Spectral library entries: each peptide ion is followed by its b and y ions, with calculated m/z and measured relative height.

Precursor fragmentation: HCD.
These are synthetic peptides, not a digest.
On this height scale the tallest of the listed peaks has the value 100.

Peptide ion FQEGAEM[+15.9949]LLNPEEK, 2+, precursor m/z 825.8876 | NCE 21
147.113 6 y1
276.134 48 b2
405.177 21 b3
462.198 3 b4
502.251 100 y4
533.235 9 b5
616.294 58 y5
662.278 6 b6
688.324 21 y12++
729.378 18 y6
752.353 9 y13++
809.313 6 b7
842.462 12 y7
922.398 9 b8
989.497 15 y8
1035.482 21 b9
1118.540 18 y9
1149.525 36 b10
1189.577 6 y10
1246.598 24 y11
1375.620 42 b12
1504.662 3 b13

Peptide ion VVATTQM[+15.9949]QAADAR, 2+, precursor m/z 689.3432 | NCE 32
175.119 12 y1
199.144 100 b2
246.156 44 y2
270.181 25 b3
361.183 24 y3
371.229 5 b4
432.220 31 y4
453.709 15 y8++
503.257 28 y5
504.232 22 y9++
554.756 15 y10++
590.275 13 y11++
631.316 38 y6
778.351 53 y7
906.410 30 y8
1007.457 42 y9
1108.505 36 y10
1179.542 55 y11

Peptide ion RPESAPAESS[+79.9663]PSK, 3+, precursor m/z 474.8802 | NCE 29
147.113 5 y1
254.161 5 b2
319.666 5 b6++
331.198 16 y3
383.204 5 b3
441.684 24 y8++
470.236 28 b4
541.273 100 b5
585.228 4 y5
709.363 13 b7
714.271 10 y6
785.308 21 y7
882.360 11 y8

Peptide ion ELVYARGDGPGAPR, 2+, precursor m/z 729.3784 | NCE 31
243.134 12 b2
554.305 100 y6
664.857 25 y13++
726.353 12 y8
904.452 88 b8
1186.585 25 b12

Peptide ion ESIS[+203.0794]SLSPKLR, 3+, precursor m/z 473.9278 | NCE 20
175.119 23 y1
217.082 20 b2
330.166 16 b3
357.237 14 y6++
400.753 92 y7++
513.351 98 y4
602.351 100 y9++
713.467 81 y6
800.499 91 y7

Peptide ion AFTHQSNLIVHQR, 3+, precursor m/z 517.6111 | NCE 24
175.119 3 y1
219.113 10 b2
220.622 10 y3++
270.156 19 y4++
303.178 8 y2
320.160 4 b3
326.698 12 y5++
383.240 4 y6++
393.680 10 b7++
440.236 40 y3
450.222 22 b8++
457.219 4 b4
483.778 7 y8++
506.764 8 b9++
539.305 100 y4
547.807 12 y9++
556.298 1 b10++
585.278 4 b5
616.336 22 y10++
624.828 4 b11++
652.389 24 y5
666.860 35 y11++
672.310 1 b6
688.857 1 b12++
740.394 3 y12++
765.473 3 y6
786.353 18 b7
899.437 44 b8
1012.521 10 b9
1111.589 3 b10

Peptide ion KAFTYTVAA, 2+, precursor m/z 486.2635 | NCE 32
161.092 100 y2
200.139 3 b2
260.160 4 y3
347.208 8 b3
356.687 5 b6++
448.255 10 b4
611.319 25 b5
712.366 77 b6
811.435 73 b7
882.472 10 b8

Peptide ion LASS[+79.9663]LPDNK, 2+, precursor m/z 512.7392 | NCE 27
147.113 28 y1
185.128 100 b2
261.156 51 y2
272.160 11 b3
376.183 8 y3
420.679 16 y7++
456.197 20 y8++
586.320 20 y5
753.318 14 y6
840.350 48 y7
911.387 48 y8

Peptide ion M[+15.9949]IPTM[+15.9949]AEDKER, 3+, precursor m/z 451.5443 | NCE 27
175.119 3 y1
261.127 6 b2
274.145 2 y4++
432.257 4 y3
447.703 5 y7++
498.227 10 y8++
546.753 100 y9++
603.295 3 y10++
676.326 2 y5
747.363 5 y6
894.399 4 y7
995.446 2 y8

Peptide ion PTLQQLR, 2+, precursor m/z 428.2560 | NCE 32
175.119 13 y1
199.108 19 b2
288.203 5 y2
312.192 1 b3
416.262 13 y3
440.250 2 b4
544.320 36 y4
657.404 79 y5
758.452 100 y6

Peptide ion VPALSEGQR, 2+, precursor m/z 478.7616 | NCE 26
197.128 6 b2
268.166 4 b3
360.199 3 y3
381.250 2 b4
429.227 100 y8++
489.242 3 y4
576.274 13 y5
689.358 9 y6
760.395 14 y7
857.448 6 y8

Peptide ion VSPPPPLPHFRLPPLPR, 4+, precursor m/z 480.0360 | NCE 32
175.119 3 y1
187.108 15 b2
272.172 7 y2
290.184 2 y5++
378.229 2 y9+++
410.580 11 y10+++
480.626 10 y12+++
482.309 5 y4
498.311 11 y8++
512.977 100 y13+++
545.328 56 y14+++
566.841 13 y9++
577.679 10 y15+++
579.361 5 y5
615.367 48 y10++
671.909 6 y11++
720.435 75 y12++
768.962 66 y13++
817.488 25 y14++